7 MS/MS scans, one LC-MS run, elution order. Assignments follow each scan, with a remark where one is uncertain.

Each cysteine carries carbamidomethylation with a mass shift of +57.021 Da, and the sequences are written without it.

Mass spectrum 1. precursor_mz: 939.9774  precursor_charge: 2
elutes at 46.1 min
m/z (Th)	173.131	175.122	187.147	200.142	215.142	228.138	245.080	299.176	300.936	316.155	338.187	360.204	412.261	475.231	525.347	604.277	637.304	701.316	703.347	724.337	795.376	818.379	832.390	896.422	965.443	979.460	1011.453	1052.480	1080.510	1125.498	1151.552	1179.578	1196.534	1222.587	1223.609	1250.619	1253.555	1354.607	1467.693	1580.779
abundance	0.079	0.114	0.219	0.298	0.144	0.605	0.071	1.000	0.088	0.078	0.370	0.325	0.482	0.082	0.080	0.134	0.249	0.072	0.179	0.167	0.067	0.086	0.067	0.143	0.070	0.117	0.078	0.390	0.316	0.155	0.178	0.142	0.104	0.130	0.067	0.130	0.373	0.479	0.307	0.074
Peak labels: 175.122 (y1), 338.187 (y2), 637.304 (y5), 724.337 (y6), 795.376 (y7), 896.422 (y8), 1011.453 (y9), 1125.498 (y10), 1196.534 (y11), 1253.555 (y12), 1354.607 (y13), 1467.693 (y14), 1580.779 (y15), 228.138 (b2), 299.176 (b3), 412.261 (b4), 525.347 (b5), 200.142 (a2), 187.147 (IT-28 internal), 215.142 (IT internal)
ID: NIAIITGANDTASPSDYR
Posterior probability: 0.99
Bonds covered: 14 of 17
Order taken from the database: N1-I2, P14-D16

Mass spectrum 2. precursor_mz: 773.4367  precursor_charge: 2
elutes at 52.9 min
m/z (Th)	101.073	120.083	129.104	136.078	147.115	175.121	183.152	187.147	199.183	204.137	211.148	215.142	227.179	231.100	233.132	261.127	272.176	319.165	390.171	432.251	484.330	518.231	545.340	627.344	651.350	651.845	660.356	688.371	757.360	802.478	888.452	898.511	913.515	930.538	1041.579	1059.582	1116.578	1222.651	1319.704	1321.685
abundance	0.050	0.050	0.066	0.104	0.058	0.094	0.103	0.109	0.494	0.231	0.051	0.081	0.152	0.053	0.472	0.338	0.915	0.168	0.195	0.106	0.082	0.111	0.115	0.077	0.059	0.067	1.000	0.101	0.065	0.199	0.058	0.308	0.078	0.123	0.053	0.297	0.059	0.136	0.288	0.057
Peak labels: 147.115 (y1), 204.137 (y2), 319.165 (y3), 432.251 (y4), 545.340 (y5), 802.478 (y8), 930.538 (y9), 1059.582 (y10), 1222.651 (y11), 1319.704 (y12), 660.356 (y12^2), 227.179 (b2), 888.452 (b8), 129.104 (y1-18), 913.515 (y9-17), 1041.579 (y10-18), 651.350 (y12-18^2), 651.845 (y12-17^2), 199.183 (a2), 183.152 (IP-28 internal), 211.148 (IP internal), 233.132 (PY-28 internal), 261.127 (PY internal), 390.171 (PYE internal), 518.231 (PYEQ internal), 101.073 (Q immonium), 136.078 (Y immonium)
ID: IIPYEQGSILLDGK
Posterior probability: 0.90
Bonds covered: 11 of 13
Protein match: ABC transporter ATP-binding protein (fhuC, A0A1D2LKN1)
Protein's organism: Brochothrix thermosphacta
Order taken from the database: G7-S8

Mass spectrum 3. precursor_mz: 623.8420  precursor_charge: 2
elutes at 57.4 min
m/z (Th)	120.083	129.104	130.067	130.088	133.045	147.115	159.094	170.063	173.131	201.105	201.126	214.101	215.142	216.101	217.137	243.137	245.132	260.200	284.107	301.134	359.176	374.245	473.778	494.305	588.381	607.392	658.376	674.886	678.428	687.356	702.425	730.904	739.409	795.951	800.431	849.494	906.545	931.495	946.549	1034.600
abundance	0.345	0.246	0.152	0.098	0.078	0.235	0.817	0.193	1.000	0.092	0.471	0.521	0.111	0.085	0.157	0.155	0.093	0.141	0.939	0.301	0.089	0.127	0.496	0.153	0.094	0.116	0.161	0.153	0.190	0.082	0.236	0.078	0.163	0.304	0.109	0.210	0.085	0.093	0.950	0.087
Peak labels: 147.115 (y1), 260.200 (y2), 374.245 (y3), 588.381 (y5), 702.425 (y6), 849.494 (y7), 946.549 (y8), 473.778 (y8^2), 301.134 (b2), 129.104 (y1-18), 130.088 (y1-17), 284.107 (b2-17), 215.142 (TL internal), 216.101 (NT internal), 217.137 (PF-28 internal), 245.132 (PF internal), 359.176 (NPF internal), 687.356 (PFNTLN internal), 120.083 (F immonium), 159.094 (W immonium)
ID: WNPFNTLNIK
Posterior probability: 0.99
Bonds covered: 7 of 9
Protein match: ABC transporter permease (BTBSAS_10017, A0A1D2LYV4)
Protein's organism: Brochothrix thermosphacta
Order taken from the database: W1-N2, T6-L7

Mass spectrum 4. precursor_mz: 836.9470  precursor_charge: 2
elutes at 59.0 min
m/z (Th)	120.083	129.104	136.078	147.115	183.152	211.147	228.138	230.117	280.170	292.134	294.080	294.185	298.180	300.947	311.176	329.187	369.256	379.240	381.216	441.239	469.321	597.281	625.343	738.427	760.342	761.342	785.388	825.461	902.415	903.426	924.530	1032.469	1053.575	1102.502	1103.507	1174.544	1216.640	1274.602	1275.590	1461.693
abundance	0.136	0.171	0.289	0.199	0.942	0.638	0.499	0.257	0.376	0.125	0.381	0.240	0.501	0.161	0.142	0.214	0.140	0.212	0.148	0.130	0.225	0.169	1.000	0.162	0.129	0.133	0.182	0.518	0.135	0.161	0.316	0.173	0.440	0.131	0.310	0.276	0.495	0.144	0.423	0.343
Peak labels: 147.115 (y1), 294.185 (y2), 381.216 (y3), 625.343 (y5), 738.427 (y6), 825.461 (y7), 924.530 (y8), 1053.575 (y9), 1216.640 (y10), 228.138 (b2), 329.187 (b3), 129.104 (y1-18), 311.176 (b3-18), 183.152 (LP-28 internal), 211.147 (LP internal), 230.117 (TQ internal), 280.170 (SLP-18 internal), 292.134 (QY internal), 298.180 (SLP internal), 120.083 (F immonium), 136.078 (Y immonium)
ID: LNTQYEVSLPFSFK
Posterior probability: 0.99
Bonds covered: 11 of 13
Protein match: Putative transcriptional regulator/sugar kinase, ROK familly (BTBSAS_50114, A0A1D2LPF9)
Protein's organism: Brochothrix thermosphacta
Order taken from the database: L1-N2, P10-F11

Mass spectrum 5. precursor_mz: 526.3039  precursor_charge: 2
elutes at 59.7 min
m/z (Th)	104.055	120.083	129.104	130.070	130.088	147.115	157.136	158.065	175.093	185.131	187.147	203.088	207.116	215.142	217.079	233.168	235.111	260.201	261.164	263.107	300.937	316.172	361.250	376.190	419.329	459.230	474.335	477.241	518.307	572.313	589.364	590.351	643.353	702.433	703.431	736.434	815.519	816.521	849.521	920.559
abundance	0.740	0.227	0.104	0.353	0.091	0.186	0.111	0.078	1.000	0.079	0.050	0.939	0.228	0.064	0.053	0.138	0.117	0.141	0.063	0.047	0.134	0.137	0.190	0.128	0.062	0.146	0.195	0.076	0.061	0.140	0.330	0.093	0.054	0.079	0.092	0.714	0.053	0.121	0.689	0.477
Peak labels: 147.115 (y1), 260.201 (y2), 361.250 (y3), 474.335 (y4), 589.364 (y5), 736.434 (y6), 849.521 (y7), 920.559 (y8), 203.088 (b2), 316.172 (b3), 129.104 (y1-18), 130.088 (y1-17), 175.093 (a2), 157.136 (AL-28 internal), 185.131 (AL internal), 187.147 (LT-28 internal), 215.142 (LT internal), 233.168 (LF-28 internal), 235.111 (FD-28 internal), 261.164 (LF internal), 263.107 (FD internal), 376.190 (LFD internal), 477.241 (FDLT internal), 104.055 (M immonium), 120.083 (F immonium)
ID: MALFDLTIK
Posterior probability: 0.99
Bonds covered: 8 of 8
Protein match: Glutamyl-tRNA(Gln) amidotransferase subunit A (gatA, A0A1D2L951)
Protein's organism: Brochothrix thermosphacta
Order taken from the database: none

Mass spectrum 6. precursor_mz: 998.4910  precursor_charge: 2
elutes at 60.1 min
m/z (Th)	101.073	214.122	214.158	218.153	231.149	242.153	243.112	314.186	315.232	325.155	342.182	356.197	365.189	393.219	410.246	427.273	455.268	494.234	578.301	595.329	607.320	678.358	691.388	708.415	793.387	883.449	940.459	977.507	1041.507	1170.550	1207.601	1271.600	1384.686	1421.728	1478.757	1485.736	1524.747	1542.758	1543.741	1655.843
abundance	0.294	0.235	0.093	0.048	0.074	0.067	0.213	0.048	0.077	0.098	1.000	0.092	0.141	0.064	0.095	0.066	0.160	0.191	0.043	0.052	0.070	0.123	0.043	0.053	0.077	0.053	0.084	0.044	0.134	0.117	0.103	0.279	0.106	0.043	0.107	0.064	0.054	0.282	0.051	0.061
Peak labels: 1421.728 (y12)
ID: M[Oxidation]AENLYDIANNLESNLR
Posterior probability: 0.60

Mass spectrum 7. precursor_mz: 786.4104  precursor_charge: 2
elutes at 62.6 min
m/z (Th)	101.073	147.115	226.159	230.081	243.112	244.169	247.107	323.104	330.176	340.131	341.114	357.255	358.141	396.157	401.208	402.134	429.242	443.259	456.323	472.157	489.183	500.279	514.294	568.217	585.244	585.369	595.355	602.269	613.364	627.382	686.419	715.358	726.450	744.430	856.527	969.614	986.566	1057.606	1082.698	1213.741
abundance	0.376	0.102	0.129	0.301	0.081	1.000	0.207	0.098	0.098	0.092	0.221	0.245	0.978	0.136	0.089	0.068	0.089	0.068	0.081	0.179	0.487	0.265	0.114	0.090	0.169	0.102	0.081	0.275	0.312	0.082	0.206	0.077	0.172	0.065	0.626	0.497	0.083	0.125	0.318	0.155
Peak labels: 147.115 (y1), 744.430 (y8), 986.566 (y10), 1057.606 (y11)
ID: DGNDLAEIEAAIAAAK
Posterior probability: 0.90
Bonds covered: 4 of 15
Protein match: Transketolase (tkt, A0A1D2K664)
Protein's organism: Brochothrix thermosphacta
Order taken from the database: D1-L5, E7-I8, E9-A15

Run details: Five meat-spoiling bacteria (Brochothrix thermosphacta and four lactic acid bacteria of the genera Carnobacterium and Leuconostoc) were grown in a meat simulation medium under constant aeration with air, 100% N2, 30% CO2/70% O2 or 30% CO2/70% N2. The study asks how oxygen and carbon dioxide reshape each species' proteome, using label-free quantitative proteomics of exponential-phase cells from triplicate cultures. Recorded for this sample: material: bacterial cells; medium: meat simulation medium; time: exponential growth phase. Proteolytic enzyme: trypsin. Run on Q Exactive HF-X, fragmented with HCD.